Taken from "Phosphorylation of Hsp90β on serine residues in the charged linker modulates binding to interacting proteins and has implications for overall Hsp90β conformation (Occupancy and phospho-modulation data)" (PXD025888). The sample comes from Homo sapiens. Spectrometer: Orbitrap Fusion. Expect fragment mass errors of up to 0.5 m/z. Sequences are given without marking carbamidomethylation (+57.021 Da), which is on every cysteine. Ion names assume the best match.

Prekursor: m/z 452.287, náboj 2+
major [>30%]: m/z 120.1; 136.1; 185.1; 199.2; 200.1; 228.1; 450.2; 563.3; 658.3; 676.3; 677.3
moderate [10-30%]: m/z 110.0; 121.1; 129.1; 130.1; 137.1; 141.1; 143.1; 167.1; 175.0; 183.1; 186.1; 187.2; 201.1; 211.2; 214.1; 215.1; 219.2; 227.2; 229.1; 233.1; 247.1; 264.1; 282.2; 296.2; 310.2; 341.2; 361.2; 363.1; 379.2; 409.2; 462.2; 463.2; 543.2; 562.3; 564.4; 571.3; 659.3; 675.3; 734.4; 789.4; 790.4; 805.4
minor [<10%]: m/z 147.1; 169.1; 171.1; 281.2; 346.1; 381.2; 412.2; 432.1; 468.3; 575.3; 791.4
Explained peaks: {"y_1 +R(+10.01)": 185.1, "y_2 +P": 282.2, "y_3 +P": 379.2, "y_4 +A": 450.2, "y_5 +I": 563.3, "y_6 +L": 676.3, "y_7 +N": 790.4, "b_2 +IN": 228.1, "b_3 +L": 341.2, "y_1-H2O": 167.1, "y_3-H2O": 361.2, "b_2-NH3": 211.2, "y_5 iso1": 564.4, "y_6 iso1": 677.3, "y_7 iso1": 791.4}
Candidate: INLIAPPR(+10.01) (0.99)
Modifications: a heavy SILAC label on R8
Chemical formula: C35[13C]6H72N8[15N]4O10
From protein: Eukaryotic translation initiation factor 2 subunit 1 (EIF2S1, P05198)
Protein's organism: Homo sapiens
Order taken from the database: none